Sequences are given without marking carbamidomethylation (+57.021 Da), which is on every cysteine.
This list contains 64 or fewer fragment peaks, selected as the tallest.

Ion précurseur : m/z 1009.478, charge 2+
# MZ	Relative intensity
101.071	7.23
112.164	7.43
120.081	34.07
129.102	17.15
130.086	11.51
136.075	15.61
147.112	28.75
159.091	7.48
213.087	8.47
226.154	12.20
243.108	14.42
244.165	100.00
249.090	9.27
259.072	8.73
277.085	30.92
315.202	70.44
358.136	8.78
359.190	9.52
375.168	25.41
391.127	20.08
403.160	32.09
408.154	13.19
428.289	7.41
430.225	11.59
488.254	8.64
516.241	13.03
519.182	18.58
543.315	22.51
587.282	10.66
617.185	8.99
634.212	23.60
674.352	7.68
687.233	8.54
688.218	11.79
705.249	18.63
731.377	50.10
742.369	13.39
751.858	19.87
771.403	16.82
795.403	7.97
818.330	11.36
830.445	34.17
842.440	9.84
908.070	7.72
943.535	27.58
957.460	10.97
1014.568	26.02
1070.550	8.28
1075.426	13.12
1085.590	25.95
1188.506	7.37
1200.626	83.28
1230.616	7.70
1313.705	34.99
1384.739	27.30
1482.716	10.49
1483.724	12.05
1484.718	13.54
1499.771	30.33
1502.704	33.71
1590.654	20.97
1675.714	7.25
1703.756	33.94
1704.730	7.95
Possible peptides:
  M(ox)ENQDAIDAAIVGMLADPK [99%]
Molecular formula: C84H140N22O31S2
Bonds covered: 17 of 18
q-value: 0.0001
Observed mass: 2016.941 Da
Order taken from the database: M1-E2
Peaks accounted for:
244.165,y2
1200.626,y12
731.377,y7
1313.705,y13
830.445,y8
277.085,b2
1499.771,y15
147.112,y1
943.535,y9
1384.739,y14
1014.568,y10
1085.590,y11
634.212,b5
543.315,y5
391.127,b3
705.249,b6
519.182,b4
129.102,y1-H2O
243.108,internal NQ
1075.426,b10
226.154,y2-H2O
688.218,b6-NH3
430.225,y4
130.086,y1-NH3
818.330,b7
359.190,y3
249.090,a2
617.185,b5-NH3
358.136,internal NQD
259.072,b2-H2O
687.233,b6-H2O
213.087,b2-CH4SO
674.352,y6
1188.506,b11
101.071,Q immonium

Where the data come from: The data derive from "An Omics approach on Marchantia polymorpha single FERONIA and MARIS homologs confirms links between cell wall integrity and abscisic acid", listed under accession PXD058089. The sample is from Marchantia polymorpha. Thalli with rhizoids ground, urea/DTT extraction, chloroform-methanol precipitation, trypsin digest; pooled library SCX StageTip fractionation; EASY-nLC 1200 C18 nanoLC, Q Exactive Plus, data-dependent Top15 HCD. Recorded for this sample: run type: fraction series; material: thallus with rhizoids; pooled conditions: Tak-1, Tak-2, Mpfer-1, Mpmri-1; extract: strong cation exchange fractionation; fraction: SCX fraction 5. Protein digestion was performed with trypsin. How were the spectra acquired? On Q Exactive Plus, using HCD.